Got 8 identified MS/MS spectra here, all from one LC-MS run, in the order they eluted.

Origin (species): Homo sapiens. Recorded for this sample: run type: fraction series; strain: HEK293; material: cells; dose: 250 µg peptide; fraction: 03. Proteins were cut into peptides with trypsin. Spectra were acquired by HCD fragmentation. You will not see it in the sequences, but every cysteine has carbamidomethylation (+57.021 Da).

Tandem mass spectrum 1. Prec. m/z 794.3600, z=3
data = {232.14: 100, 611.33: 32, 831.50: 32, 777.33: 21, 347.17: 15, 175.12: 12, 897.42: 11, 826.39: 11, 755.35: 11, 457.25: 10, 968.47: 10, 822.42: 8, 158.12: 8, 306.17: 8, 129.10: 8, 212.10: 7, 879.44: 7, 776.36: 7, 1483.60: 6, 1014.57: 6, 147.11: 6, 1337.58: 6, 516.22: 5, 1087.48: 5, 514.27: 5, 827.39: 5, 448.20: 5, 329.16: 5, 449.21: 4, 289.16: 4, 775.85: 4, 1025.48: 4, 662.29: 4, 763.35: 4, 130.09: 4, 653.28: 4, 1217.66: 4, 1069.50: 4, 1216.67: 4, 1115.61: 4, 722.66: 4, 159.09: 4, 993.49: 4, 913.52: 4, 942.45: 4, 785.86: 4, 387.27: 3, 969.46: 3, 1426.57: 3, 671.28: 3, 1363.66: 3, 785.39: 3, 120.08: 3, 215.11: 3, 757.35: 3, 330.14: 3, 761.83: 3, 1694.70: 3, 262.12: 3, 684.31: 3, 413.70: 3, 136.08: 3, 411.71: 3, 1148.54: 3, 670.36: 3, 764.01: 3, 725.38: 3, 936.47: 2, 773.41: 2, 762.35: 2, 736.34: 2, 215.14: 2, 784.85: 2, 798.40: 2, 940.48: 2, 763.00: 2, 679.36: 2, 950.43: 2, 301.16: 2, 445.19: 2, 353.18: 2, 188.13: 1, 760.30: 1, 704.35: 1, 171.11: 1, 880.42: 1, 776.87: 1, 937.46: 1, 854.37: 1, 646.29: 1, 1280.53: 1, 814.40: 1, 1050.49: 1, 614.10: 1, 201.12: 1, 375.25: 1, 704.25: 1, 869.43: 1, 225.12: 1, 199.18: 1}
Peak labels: y2 at 232.14, y7 at 611.33, y1 at 175.12, y5 at 457.25, y9 at 822.42, y7++ at 306.17, int(GGP) at 212.10, y10 at 879.44, y25-NH3++ at 1087.48, y6 at 514.27, y3 at 289.16, y12 at 993.49, y2-NH3 at 215.11, y9++ at 411.71, y8 at 725.38, y11 at 936.47, y13 at 1050.49
Candidate peptides:
* [Carbamyl]-M[Oxidation]DRPAAAAAAGCEGGGGPNPGPAGGR - 90%
Modified residues: carbamylation on the N-terminus and oxidation on M1
Bonds covered: 12 of 25
Taxon: Homo sapiens

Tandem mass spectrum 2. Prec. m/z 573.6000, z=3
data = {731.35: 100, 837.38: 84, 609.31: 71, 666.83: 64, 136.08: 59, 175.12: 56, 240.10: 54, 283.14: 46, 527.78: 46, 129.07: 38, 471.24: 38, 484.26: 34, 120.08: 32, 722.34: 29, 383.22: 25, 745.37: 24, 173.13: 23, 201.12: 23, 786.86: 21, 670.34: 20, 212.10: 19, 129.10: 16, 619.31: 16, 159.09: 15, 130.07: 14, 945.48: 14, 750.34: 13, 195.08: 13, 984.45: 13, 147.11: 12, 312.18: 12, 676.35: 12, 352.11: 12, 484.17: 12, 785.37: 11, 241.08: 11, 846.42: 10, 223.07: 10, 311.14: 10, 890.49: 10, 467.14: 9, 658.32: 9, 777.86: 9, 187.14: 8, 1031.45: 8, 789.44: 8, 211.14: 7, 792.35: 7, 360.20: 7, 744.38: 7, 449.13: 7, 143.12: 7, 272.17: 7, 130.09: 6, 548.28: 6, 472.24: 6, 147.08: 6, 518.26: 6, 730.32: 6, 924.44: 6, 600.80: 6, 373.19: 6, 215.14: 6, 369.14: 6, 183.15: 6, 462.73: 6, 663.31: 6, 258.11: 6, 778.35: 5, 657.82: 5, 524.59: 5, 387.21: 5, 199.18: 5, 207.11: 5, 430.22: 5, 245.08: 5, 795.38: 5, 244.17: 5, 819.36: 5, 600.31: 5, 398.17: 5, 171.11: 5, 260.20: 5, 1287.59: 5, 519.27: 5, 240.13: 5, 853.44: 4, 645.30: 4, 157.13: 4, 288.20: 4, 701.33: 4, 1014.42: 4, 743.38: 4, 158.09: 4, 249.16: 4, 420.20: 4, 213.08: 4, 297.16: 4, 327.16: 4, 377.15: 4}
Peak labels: y11++ at 731.35, y9++ at 609.31, y10++ at 666.83, imm Y at 136.08, y1 at 175.12, b2-H2O at 240.10, y8++ at 527.78, y7++ at 471.24, y4 at 484.26, y11-H2O++ at 722.34, y3 at 383.22, y12-NH3++ at 786.86, y5 at 670.34, imm W at 159.09, y2 at 312.18, b4-H2O at 484.17, y6 at 785.37, b2-NH3 at 241.08, y10-NH3++ at 658.32, b8-H2O at 1031.45, int(DYIR) at 548.28, y7-NH3 at 924.44, y9-NH3++ at 600.80, b3-H2O at 369.14, y7-NH3++ at 462.73, b2 at 258.11, y10-H2O++ at 657.82, int(ED) at 245.08, y12++ at 795.38, y9-H2O++ at 600.31, y8-NH3++ at 519.27, y1-NH3 at 158.09, y5-NH3++ at 327.16
Candidate peptides:
* EQEDYIRDWTAHR - 99%
Modified residues: none
Bonds covered: 12 of 12

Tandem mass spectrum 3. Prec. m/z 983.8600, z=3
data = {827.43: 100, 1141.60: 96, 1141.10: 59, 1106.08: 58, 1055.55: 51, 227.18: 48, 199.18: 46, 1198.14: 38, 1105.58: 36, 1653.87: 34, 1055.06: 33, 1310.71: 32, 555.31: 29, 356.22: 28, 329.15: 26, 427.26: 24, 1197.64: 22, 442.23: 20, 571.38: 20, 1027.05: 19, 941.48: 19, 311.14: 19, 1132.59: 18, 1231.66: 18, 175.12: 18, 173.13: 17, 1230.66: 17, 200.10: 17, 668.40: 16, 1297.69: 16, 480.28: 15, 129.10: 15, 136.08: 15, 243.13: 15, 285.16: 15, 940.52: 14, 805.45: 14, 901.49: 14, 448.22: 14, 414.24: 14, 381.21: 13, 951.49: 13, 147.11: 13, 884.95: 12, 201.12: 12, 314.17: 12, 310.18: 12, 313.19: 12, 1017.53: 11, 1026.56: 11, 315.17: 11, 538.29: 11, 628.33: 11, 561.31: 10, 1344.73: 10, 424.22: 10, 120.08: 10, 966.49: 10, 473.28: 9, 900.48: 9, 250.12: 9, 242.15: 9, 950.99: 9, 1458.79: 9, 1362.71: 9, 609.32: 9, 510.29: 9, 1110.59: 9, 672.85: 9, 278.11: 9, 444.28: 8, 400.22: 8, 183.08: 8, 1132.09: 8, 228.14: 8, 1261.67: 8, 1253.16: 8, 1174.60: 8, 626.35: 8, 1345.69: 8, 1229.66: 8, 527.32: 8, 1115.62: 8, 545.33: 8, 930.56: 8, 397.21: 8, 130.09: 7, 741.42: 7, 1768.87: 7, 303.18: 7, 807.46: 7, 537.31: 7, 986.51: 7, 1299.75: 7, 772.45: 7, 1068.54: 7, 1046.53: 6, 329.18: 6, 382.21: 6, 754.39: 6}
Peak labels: y14++ at 827.43, y21++ iso1 at 1141.60, y21++ at 1141.10, y20++ iso1 at 1106.08, y19++ iso1 at 1055.55, b2 at 227.18, a2 at 199.18, y22++ iso1 at 1198.14, y20++ at 1105.58, y14 at 1653.87, y19++ at 1055.06, b5 at 555.31, b3 at 356.22, int(EAQ) at 329.15, b4 at 427.26, y22++ at 1197.64, int(LEAQ) at 442.23, y16++ at 941.48, int(EAQ-H2O) at 311.14, y21-NH3++ at 1132.59, int(AQ) at 200.10, b6 at 668.40, y4 at 480.28, y1-H2O at 129.10, imm Y at 136.08, int(LE) at 243.13, y7 at 805.45, int(QIAT) at 414.24, y3 at 381.21, y1 at 147.11, y15++ at 884.95, int(LEA) at 314.17, y2 at 310.18, int(AQI) at 313.19, y18-H2O++ at 1017.53, y18++ at 1026.56, b5-NH3 at 538.29, int(QI) at 242.15, y5 at 609.32, y21-H2O++ at 1132.09, int(GGI) at 228.14, y23++ at 1261.67, y23-NH3++ at 1253.16, a5 at 527.32, y1-NH3 at 130.09, y15 at 1768.87, b5-H2O at 537.31, y19-NH3++ at 1046.53, int(TGGI) at 329.18
Candidate peptides:
* LLEAQIATGGIIDPEESHRLPVEVAYK with an M+1 precursor - 90%
Modified residues: none
Bonds covered: 17 of 26
Taxon: Homo sapiens

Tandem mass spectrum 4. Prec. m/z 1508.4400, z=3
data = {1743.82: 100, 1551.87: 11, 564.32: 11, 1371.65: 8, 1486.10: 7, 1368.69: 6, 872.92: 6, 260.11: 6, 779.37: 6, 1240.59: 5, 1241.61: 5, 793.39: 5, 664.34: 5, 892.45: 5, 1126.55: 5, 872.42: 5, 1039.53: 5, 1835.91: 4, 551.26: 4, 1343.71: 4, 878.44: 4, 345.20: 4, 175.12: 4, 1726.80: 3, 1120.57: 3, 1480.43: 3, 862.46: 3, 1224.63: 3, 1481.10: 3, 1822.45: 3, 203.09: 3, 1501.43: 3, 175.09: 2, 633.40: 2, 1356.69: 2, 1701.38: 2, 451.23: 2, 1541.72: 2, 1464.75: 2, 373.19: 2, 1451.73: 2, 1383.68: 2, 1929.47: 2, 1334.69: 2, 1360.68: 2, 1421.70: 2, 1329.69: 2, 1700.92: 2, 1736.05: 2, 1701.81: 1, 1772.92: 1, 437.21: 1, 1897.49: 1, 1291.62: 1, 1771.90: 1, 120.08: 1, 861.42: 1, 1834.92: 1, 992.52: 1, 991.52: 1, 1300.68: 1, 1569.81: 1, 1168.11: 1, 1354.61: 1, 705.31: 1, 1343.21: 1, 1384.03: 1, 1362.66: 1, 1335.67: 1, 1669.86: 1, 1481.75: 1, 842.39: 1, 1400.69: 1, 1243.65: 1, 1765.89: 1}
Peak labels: y15 at 1743.82, y4 at 564.32, y11 at 1371.65, y15++ iso1 at 872.92, int(AMG) at 260.11, y10 at 1240.59, y6 at 793.39, y7 at 892.45, y9 at 1126.55, y15++ at 872.42, y8 at 1039.53, b4 at 551.26, y1 at 175.12, y15-NH3 at 1726.80, int(AM) at 203.09, int(AM-CO) at 175.09, y3 at 451.23, y13 at 1541.72, int(AMGI) at 373.19, imm F at 120.08, y11-NH3 at 1354.61
Candidate peptides:
* [Carbamyl]-KESYSVYVYKVLKQVHPDTGISSKAMGIMNSFVNDIFER - 90%
Modified residues: carbamylation on the N-terminus
Bonds covered: 12 of 38

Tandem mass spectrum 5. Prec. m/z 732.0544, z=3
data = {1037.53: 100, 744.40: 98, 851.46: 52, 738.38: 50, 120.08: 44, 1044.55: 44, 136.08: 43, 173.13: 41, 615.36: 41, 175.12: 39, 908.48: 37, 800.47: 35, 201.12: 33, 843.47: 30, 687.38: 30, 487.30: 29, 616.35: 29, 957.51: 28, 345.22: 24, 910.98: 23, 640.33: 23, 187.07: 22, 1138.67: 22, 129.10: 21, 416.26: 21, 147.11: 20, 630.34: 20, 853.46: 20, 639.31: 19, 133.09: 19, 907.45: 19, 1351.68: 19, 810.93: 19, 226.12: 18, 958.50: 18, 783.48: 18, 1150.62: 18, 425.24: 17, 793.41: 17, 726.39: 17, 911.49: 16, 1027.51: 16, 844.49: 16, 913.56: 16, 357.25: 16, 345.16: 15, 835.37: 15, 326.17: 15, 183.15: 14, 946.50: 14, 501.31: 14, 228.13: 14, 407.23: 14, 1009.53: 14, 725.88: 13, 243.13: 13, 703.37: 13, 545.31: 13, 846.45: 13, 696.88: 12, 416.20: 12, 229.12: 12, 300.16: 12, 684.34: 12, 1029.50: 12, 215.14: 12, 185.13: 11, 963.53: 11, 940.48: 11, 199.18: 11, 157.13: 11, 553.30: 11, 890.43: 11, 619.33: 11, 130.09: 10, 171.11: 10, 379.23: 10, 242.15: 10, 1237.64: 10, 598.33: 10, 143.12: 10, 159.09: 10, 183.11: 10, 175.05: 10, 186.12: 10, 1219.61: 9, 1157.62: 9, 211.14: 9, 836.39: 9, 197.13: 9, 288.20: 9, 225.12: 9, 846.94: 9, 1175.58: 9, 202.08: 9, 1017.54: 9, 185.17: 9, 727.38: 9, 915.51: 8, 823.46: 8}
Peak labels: b9 at 1037.53, y7 at 744.40, b7 at 851.46, b6 at 738.38, y10 at 1044.55, int(LS-CO) at 173.13, y6 at 615.36, y1 at 175.12, b8 at 908.48, int(LS) at 201.12, y8 at 843.47, y5 at 487.30, y9 at 957.51, y3 at 345.22, int(GE) at 187.07, y4 at 416.26, b5 at 639.31, b12 at 1351.68, b10 at 1150.62, p-NH3+++ at 726.39, y10-NH3 at 1027.51, a9 at 1009.53, b13++ at 725.88, int(EL) at 243.13, int(EV) at 229.12, int(LGE) at 300.16, int(EL-CO) at 215.14, y9-NH3 at 940.48, b11++ at 619.33, int(LG) at 171.11, int(AGL) at 242.15, b11 at 1237.64, y6-NH3 at 598.33, int(LG-CO) at 143.12, int(LS-H2O) at 183.11, y11 at 1157.62, a2 at 197.13, y2 at 288.20, b2 at 225.12, int(SN) at 202.08, y7-NH3 at 727.38, a7 at 823.46
Candidate peptides:
* [Gln->pyro-Glu]-QLREEVLGELSNVEQAAGLR - 99%
Modified residues: cyclisation to pyroglutamate on the N-terminus
Bonds covered: 16 of 19
Taxon: Homo sapiens

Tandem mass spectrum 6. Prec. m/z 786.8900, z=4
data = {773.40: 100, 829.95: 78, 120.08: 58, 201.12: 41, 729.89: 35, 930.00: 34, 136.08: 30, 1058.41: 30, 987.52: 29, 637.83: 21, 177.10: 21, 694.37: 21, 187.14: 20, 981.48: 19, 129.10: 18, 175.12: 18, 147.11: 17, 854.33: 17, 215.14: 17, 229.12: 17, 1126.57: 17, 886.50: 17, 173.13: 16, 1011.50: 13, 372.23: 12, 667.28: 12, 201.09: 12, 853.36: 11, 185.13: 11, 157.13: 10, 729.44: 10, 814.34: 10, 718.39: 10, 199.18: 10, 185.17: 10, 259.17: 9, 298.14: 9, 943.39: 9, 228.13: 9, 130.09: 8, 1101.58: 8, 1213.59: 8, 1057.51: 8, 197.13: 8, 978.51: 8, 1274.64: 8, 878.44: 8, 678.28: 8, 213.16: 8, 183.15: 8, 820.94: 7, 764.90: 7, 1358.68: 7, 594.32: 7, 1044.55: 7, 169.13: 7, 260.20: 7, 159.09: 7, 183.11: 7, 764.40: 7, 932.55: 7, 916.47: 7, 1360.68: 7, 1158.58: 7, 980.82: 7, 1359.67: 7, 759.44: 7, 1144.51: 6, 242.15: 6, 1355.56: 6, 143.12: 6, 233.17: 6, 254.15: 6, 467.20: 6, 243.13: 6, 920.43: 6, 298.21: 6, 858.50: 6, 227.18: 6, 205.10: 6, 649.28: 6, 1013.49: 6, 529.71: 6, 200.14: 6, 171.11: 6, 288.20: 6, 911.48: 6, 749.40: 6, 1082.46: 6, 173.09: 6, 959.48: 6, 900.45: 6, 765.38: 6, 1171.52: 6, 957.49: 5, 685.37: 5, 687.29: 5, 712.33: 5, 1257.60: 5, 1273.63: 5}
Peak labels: y14++ at 773.40, y15++ at 829.95, imm F at 120.08, int(SL) at 201.12, y13++ at 729.89, y17++ at 930.00, imm Y at 136.08, b9 at 1058.41, y18++ at 987.52, y11++ at 637.83, int(FG-CO) at 177.10, y12++ at 694.37, y1 at 175.12, int(DL) at 229.12, y16++ at 886.50, int(SL-CO) at 173.13, b6 at 667.28, int(AE) at 201.09, int(AL) at 185.13, int(AL-CO) at 157.13, b7 at 814.34, int(LL-CO) at 199.18, b8 at 943.39, int(LN) at 228.13, y20++ at 1101.58, y9-NH3 at 1057.51, y18-H2O++ at 978.51, y11 at 1274.64, y15-H2O++ at 820.94, y14-NH3++ at 764.90, y10++ at 594.32, int(SL-H2O) at 183.11, y14-H2O++ at 764.40, b12-H2O at 1355.56, int(LG-CO) at 143.12, y4-NH3++ at 243.13, int(LL) at 227.18, int(FG) at 205.10, int(LN-CO) at 200.14, int(LG) at 171.11, int(AE-CO) at 173.09, y6-NH3 at 685.37
Candidate peptides:
* [Acetyl]-GFGYAEFEDLDSLLSALSLNEESLGNRR - 90%
Modified residues: acetylation on the N-terminus
Bonds covered: 14 of 27
Taxon: Homo sapiens

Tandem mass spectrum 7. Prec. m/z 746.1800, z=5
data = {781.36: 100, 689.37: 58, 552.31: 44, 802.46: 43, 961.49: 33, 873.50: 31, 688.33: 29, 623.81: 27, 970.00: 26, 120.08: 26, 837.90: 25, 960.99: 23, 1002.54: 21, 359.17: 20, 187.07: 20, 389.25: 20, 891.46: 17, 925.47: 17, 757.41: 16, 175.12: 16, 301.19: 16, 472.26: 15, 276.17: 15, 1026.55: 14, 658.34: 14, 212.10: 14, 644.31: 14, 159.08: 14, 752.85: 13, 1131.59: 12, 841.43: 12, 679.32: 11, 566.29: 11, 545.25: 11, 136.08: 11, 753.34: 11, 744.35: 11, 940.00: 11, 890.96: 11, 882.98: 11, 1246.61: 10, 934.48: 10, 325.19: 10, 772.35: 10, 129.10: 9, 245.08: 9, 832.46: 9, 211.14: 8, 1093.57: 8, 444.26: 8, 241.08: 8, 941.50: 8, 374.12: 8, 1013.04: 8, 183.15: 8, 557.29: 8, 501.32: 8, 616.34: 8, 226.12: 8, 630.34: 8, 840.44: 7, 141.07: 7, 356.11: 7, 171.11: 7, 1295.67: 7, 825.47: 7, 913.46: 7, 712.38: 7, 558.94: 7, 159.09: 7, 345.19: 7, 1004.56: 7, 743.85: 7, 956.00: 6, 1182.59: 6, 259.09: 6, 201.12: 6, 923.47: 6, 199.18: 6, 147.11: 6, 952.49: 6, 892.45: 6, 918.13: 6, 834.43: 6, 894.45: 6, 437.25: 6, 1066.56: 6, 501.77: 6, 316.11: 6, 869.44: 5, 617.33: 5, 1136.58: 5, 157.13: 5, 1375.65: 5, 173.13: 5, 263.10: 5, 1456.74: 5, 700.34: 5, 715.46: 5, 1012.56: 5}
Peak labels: y13++ at 781.36, y5 at 689.37, y4 at 552.31, y6 at 802.46, b17-H2O++ iso1 at 961.49, y7 at 873.50, y11++ at 688.33, y10++ at 623.81, b17++ at 970.00, imm F at 120.08, y14++ at 837.90, b17-H2O++ at 960.99, y8 at 1002.54, int(PNF) at 359.17, int(GE) at 187.07, y3 at 389.25, b15++ iso1 at 891.46, b16-H2O++ at 925.47, b6 at 757.41, y1 at 175.12, b4 at 472.26, y2 at 276.17, b18++ at 1026.55, b5 at 658.34, int(PN) at 212.10, int(SA) at 159.08, y12++ at 752.85, y9 at 1131.59, b14++ at 841.43, y11-H2O++ at 679.32, y9++ at 566.29, int(PNFW) at 545.25, imm Y at 136.08, y12-H2O++ iso1 at 744.35, b15++ at 890.96, y10 at 1246.61, b16++ at 934.48, b3 at 325.19, y13-H2O++ at 772.35, int(ED) at 245.08, b2 at 211.14, a4 at 444.26, int(EE-H2O) at 241.08, b8-H2O at 941.50, int(EED) at 374.12, a2 at 183.15, y9-H2O++ at 557.29, int(PQ) at 226.12, a5 at 630.34, b7-H2O at 840.44, int(SA-H2O) at 141.07, int(EED-H2O) at 356.11, int(LG) at 171.11, y14+++ at 558.94, imm W at 159.09, y5++ at 345.19, y12-H2O++ at 743.85, int(EE) at 259.09, int(VT) at 201.12, y15++ at 894.45, y7++ at 437.25, y8++ at 501.77, int(GEE) at 316.11, y11 at 1375.65, int(VT-CO) at 173.13, b12 at 1456.74
Candidate peptides:
* IPNFWVTTFVNHPQVSALLGEEDEEALHYLTR with an M+1 precursor - 90%
Modified residues: none
Bonds covered: 24 of 31
Taxon: Homo sapiens

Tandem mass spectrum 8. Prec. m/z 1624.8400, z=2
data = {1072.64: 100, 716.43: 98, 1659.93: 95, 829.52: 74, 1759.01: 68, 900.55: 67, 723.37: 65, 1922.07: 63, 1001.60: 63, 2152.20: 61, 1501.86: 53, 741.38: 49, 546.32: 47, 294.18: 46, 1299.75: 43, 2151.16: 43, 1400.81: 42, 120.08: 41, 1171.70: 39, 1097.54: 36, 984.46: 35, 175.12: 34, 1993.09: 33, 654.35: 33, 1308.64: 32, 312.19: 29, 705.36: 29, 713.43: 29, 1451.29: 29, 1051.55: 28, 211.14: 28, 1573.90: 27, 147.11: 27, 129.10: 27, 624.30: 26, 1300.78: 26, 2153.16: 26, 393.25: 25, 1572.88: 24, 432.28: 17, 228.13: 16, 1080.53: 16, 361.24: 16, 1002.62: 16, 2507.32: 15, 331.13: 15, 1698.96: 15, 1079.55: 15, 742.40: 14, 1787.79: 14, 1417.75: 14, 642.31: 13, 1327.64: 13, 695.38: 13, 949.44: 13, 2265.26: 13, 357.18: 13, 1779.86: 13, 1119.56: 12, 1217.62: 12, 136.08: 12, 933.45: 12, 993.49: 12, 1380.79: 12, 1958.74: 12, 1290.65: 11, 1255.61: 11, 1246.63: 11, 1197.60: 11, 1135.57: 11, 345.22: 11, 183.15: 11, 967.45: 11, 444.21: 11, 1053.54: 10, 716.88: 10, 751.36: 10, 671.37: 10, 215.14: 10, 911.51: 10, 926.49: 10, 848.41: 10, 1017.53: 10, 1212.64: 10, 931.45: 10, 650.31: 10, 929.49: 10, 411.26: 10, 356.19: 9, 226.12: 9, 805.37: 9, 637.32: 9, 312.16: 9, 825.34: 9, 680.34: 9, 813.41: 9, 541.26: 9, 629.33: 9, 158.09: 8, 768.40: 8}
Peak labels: y11 at 1072.64, y7 at 716.43, y18 at 1659.93, y8 at 829.52, y19 at 1759.01, y9 at 900.55, b8-H2O at 723.37, y20 at 1922.07, y10 at 1001.60, y16 at 1501.86, b8 at 741.38, y5 at 546.32, int(PLT-H2O) at 294.18, y14 at 1299.75, y23 at 2151.16, y15 at 1400.81, y12 at 1171.70, b11 at 1097.54, b10 at 984.46, y21 at 1993.09, int(PLTVNE) at 654.35, b14-H2O at 1308.64, int(PLT) at 312.19, int(PL) at 211.14, y1 at 147.11, y1-H2O at 129.10, b7-H2O at 624.30, y17 at 1572.88, y4 at 432.28, int(LN) at 228.13, b11-NH3 at 1080.53, y3 at 361.24, y26 at 2507.32, b4 at 331.13, b11-H2O at 1079.55, b7 at 642.31, int(NEL) at 357.18, imm Y at 136.08, b13 at 1255.61, int(PL-CO) at 183.15, b10-NH3 at 967.45, int(TVNE) at 444.21, int(LT) at 215.14, int(PLTV) at 411.26, int(GLNA) at 356.19, b6 at 541.26
Candidate peptides:
* SGDAPLTVNELGTAYVSATTGAVATALGLNALTK with an M+1 precursor - 90%
Modified residues: none
Bonds covered: 24 of 33
Taxon: Homo sapiens